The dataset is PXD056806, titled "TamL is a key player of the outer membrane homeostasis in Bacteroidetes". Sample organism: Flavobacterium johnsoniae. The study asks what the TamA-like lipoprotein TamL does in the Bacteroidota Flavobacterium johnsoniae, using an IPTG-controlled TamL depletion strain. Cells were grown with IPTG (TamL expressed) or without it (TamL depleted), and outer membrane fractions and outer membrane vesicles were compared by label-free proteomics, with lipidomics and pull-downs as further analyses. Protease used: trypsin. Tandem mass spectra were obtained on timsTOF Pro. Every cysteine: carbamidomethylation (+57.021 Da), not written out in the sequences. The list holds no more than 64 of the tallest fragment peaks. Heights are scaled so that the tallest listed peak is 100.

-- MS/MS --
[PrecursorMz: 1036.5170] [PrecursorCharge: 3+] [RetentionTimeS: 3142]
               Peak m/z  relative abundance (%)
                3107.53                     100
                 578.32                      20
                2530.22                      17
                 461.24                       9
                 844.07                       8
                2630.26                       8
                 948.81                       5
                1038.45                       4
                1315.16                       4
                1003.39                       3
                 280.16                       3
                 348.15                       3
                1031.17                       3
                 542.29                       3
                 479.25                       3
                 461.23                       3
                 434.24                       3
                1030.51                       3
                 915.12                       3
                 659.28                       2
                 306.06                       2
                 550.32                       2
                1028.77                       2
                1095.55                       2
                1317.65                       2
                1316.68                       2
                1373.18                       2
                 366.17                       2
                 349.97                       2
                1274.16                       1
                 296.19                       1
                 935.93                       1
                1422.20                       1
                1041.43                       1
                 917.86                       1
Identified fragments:
y12	1317.65
y19²⁺	1030.51
y23	2530.22
y24²⁺ +V	1315.16
y26²⁺ +TI	1422.20
b3 +TYT	366.17
b4 +I	479.25
b5 +V	578.32
b3-H2O	348.15
b4-H2O	461.24
p	3107.53
Top candidate: TYTIVPEDEEVTVSKVNEKDDNAVTPSK [0.60]
Measured neutral mass: 3106.529 Da